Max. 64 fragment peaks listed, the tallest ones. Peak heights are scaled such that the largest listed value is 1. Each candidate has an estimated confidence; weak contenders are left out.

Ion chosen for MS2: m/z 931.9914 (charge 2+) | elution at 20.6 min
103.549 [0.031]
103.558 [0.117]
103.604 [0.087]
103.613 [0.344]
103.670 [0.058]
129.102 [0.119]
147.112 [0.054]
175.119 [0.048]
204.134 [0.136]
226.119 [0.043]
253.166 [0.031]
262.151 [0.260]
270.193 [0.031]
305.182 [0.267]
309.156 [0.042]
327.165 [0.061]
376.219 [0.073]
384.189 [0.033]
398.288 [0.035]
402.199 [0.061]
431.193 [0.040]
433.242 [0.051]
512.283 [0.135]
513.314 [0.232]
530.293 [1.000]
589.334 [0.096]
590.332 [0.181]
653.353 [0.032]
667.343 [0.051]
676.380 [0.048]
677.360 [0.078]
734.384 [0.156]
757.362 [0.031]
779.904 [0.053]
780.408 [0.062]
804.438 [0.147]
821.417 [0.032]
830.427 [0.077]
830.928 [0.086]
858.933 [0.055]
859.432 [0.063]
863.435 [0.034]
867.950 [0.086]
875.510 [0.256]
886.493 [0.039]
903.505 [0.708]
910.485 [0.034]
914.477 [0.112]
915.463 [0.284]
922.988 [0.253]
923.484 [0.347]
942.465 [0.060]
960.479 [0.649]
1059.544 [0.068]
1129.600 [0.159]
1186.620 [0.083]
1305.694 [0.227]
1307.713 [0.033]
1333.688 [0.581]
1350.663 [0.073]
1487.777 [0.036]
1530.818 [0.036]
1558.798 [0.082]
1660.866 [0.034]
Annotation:
y1 147.112
y2 204.134
y3 305.182
y4 376.219
y5 433.242
y6 530.293
y7 677.360
y8 734.384
y9 863.435
y10 960.479
y11 1059.544
y13 1350.663
b2 270.193
b3 398.288
b4 513.314
b5 676.380
b6 804.438
b7 903.505
b9 1129.600
b10 1186.620
b11 1333.688
b11^2 667.343
b13 1487.777
b14 1558.798
b14^2 779.904
b15^2 830.427
b16^2 858.933
y1-H2O 129.102
y6-H2O 512.283
y10-H2O 942.465
b2-NH3 253.166
b15-H2O^2 821.417
a7 875.510
a11 1305.694
parent-H2O^2 922.988
parent-NH3^2 923.484
internal PGA 226.119
internal PGAT 327.165
internal PGATG 384.189
internal PEGF 431.193
b14^2 isotope 780.408
b15^2 isotope 830.928
b16^2 isotope 859.432
Best candidate: LRKDYQVPEGFPGATGK (confident)
PTMs: none | Chemical formula: C84H131N23O25 | Monoisotopic mass: 1861.9686 Da | Error: -0.2 ppm | Share of listed intensity explained: 77% | Bonds covered: 15 of 16 | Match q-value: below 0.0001 | From protein: Sulfatase (Amuc_1033, B2UQX4) | Location: 551-567 | Organism: Akkermansia muciniphila | Order not shown by the fragments: L1-R2

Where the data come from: The sample was taken from Akkermansia muciniphila ATCC BAA-835. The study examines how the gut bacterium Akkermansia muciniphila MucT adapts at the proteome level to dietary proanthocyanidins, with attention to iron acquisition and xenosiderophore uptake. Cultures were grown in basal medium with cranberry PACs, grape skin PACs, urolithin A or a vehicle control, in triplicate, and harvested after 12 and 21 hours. The sample: strain: MucT (ATCC BAA-835); material: cells; medium: basal medium; treatment: vehicle control; time: 21 h. Digest: trypsin. Instrument: Orbitrap Exploris 480; fragmentation: HCD.